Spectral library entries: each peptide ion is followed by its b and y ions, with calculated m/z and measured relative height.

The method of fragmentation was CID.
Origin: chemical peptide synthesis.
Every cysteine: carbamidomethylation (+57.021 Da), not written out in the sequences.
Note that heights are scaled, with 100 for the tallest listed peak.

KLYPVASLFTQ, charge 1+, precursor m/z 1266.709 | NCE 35
[1138.614, 10] [y10]
[1120.640, 98] [b10]
[1025.530, 30] [y9]
[1019.592, 100] [b9]
[872.524, 64] [b8]
[862.467, 44] [y8]
[765.414, 1] [y7]
[759.440, 15] [b7]
[672.408, 23] [b6]
[666.346, 2] [y6]
[601.371, 16] [b5]
[595.309, 1] [y5]
[508.277, 1] [y4]
[502.302, 2] [b4]
[405.250, 2] [b3]
[395.193, 1] [y3]

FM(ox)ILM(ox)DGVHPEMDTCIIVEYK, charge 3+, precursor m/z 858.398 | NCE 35
[1634.755, 1] [y13]
[1548.653, 1] [b13]
[1497.696, 1] [y12]
[1433.626, 1] [b12]
[1400.644, 1] [y11]
[1302.586, 1] [b11]
[1271.601, 2] [y10]
[1214.041, 5] [b20++]
[1173.543, 2] [b10]
[1140.561, 100] [y9]
[1132.509, 13] [b19++]
[1076.490, 2] [b9]
[1067.988, 3] [b18++]
[1026.957, 38] [y17++]
[1025.534, 4] [y8]
[1018.453, 5] [b17++]
[961.911, 15] [b16++]
[953.440, 10] [y16++]
[939.431, 3] [b8]
[924.486, 3] [y7]
[905.369, 5] [b15++]
[895.926, 3] [y15++]
[867.415, 1] [y14++]
[840.363, 30] [b7]
[825.354, 2] [b14++]
[817.881, 8] [y13++]
[783.342, 7] [b6]
[774.830, 3] [b13++]
[764.455, 3] [y6]
[749.352, 9] [y12++]
[717.317, 5] [b12++]
[668.315, 2] [b5]
[651.371, 3] [y5]
[636.304, 2] [y10++]
[587.275, 1] [b10++]
[570.784, 1] [y9++]
[538.749, 6] [b9++]
[538.287, 6] [y4]
[521.279, 4] [b4]
[513.270, 1] [y8++]
[439.219, 1] [y3]
[408.195, 9] [b3]
[326.189, 1] [y5++]
[310.176, 4] [y2]
[295.111, 11] [b2]
[269.647, 1] [y4++]

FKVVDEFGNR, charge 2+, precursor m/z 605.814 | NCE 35
[1063.553, 1] [y9]
[1036.510, 1] [b9]
[935.458, 100] [y8]
[922.467, 1] [b8]
[865.445, 4] [b7]
[836.390, 73] [y7]
[737.321, 43] [y6]
[718.377, 5] [b6]
[622.294, 43] [y5]
[589.334, 28] [b5]
[532.280, 11] [y9++]
[493.252, 15] [y4]
[474.307, 14] [b4]
[468.233, 1] [y8++]
[433.226, 1] [b7++]
[418.698, 1] [y7++]
[375.239, 25] [b3]
[369.164, 1] [y6++]
[359.692, 1] [b6++]
[346.183, 5] [y3]
[311.651, 1] [y5++]
[295.171, 1] [b5++]
[289.162, 1] [y2]
[276.171, 30] [b2]
[175.119, 1] [y1]

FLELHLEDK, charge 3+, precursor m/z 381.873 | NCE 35
[883.452, 1] [y7]
[882.472, 1] [b7]
[754.409, 1] [y6]
[753.429, 1] [b6]
[641.325, 3] [y5]
[640.345, 1] [b5]
[504.266, 8] [y4]
[503.286, 1] [b4]
[499.253, 35] [b8++]
[498.772, 36] [y8++]
[442.230, 100] [y7++]
[441.740, 1] [b7++]
[391.182, 2] [y3]
[390.202, 2] [b3]
[377.708, 1] [y6++]
[377.218, 1] [b6++]
[321.166, 8] [y5++]
[262.140, 12] [y2]
[261.160, 22] [b2]
[252.637, 1] [y4++]
[196.095, 1] [y3++]
[147.113, 3] [y1]